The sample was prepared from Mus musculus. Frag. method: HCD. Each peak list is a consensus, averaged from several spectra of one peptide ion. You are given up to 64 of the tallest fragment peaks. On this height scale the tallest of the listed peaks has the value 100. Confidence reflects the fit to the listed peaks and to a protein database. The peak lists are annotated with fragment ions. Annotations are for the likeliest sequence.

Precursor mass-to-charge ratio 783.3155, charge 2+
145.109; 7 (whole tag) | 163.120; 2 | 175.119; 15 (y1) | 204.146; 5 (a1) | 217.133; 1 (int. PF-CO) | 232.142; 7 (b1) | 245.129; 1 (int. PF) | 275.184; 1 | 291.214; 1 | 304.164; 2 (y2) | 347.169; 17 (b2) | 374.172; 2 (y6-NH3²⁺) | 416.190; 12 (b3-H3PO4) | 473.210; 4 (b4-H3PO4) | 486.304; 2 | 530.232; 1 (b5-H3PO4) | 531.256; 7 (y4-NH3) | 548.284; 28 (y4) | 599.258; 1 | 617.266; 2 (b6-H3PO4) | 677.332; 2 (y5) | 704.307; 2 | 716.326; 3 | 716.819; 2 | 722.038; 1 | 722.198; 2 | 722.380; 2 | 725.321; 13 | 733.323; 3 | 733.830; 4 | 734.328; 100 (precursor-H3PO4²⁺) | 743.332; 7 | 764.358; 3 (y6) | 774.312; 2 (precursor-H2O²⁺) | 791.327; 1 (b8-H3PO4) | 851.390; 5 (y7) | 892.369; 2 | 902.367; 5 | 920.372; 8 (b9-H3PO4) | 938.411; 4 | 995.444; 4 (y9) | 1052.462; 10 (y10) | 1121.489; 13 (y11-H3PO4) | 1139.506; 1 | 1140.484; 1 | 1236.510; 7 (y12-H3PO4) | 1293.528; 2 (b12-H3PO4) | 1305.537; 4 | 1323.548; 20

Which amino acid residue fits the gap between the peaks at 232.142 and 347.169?
With a residue mass of 115.027, aspartate (D) matches the gap of 115.027.

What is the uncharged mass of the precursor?
Applying (m/z − 1.00728) × 2 yields 1564.616 Da.

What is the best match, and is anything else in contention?
1. [+144.1021]-SDS[+79.9663]GGSSSEPFER (high, 99%)

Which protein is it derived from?
Protein PRRC2A (Prrc2a, Q7TSC1), residues 759 to 771.

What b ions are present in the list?
b1 and b2.

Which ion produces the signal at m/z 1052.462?
At m/z 1052.462 the ion is y10, which denotes the last 10 residues (GGSSSEPFER), charge 1+.

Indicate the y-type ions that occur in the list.
y1, y2, y4, y5, y6, y7, y9 and y10.